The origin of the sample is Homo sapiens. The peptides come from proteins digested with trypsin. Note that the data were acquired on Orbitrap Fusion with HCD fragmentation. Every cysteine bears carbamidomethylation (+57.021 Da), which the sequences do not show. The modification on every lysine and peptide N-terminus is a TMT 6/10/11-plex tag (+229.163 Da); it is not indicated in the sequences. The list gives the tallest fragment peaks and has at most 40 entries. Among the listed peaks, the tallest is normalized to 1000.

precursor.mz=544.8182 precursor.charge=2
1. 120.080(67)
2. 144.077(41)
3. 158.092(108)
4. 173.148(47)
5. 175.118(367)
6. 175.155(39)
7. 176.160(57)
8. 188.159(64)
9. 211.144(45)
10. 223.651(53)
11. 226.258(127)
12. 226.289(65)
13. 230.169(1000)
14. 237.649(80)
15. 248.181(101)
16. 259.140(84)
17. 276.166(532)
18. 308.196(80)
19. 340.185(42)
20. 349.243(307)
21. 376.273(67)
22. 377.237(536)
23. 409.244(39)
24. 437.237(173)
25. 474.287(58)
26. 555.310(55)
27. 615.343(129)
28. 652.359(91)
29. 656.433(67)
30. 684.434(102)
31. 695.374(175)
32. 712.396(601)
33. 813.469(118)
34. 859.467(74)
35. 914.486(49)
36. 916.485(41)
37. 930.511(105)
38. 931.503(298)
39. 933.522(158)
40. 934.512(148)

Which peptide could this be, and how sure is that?
FPPIETR
Match probability: 0.95

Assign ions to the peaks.
120.080: Imm-F, 158.092: y(1)-NH3, 175.118: y(1), 211.144: PI internal, 230.169: cleaved tag, 259.140: y(2)-NH3, 276.166: y(2), 308.196: PPI internal, 340.185: PIE internal, 349.243: a(1), 377.237: b(1), 437.237: PPIE internal, 474.287: b(2), 615.343: y(5), 695.374: y(6)-NH3, 712.396: y(6), 813.469: b(5)

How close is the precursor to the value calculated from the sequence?
Compared with the calculated m/z (544.8187), the error amounts to -1.0 ppm.

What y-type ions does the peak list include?
y1, y2, y5 and y6.